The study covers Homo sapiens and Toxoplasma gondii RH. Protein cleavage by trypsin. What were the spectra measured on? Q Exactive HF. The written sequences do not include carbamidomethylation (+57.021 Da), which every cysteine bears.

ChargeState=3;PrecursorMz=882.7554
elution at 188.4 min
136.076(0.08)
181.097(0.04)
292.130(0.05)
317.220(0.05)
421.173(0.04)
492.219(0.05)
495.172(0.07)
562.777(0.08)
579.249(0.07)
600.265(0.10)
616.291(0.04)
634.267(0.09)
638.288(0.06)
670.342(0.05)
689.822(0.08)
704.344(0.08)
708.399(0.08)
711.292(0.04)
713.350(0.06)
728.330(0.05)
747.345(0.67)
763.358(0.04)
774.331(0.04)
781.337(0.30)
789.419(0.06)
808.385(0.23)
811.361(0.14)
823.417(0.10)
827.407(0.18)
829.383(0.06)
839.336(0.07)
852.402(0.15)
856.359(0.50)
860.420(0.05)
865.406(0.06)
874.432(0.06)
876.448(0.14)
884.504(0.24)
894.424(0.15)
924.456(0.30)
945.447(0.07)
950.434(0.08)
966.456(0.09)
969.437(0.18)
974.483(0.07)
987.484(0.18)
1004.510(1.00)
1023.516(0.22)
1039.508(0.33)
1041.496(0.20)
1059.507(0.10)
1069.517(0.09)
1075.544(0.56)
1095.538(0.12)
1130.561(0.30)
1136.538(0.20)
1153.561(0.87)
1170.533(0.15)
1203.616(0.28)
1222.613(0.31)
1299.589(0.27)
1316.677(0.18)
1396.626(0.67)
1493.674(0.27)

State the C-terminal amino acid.
K, that is, lysine.

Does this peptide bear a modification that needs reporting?
No.

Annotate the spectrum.
634.267 (y5) | 781.337 (y6) | 894.424 (y7) | 1041.496 (y8) | 1170.533 (y9) | 1299.589 (y10) | 1396.626 (y11) | 1493.674 (y12) | 747.345 (y12²⁺) | 789.419 (b8) | 876.448 (b9) | 1039.508 (b10) | 1153.561 (b11) | 689.822 (y11-H2O²⁺) | 1136.538 (b11-NH3) | 924.456 (b17-H2O²⁺) | 492.219 (internal-PGHAE) | 579.249 (internal-PGHAES) | 600.265 (internal-PPEEF) | 713.350 (internal-PPEEFL) | 136.076 (Imm-Y)

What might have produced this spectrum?
LALPGHAESYNPPEEFLFNEDEK (99%)

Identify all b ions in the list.
b8, b9, b10 and b11.

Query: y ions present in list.
y5, y6, y7, y8, y9, y10, y11 and y12.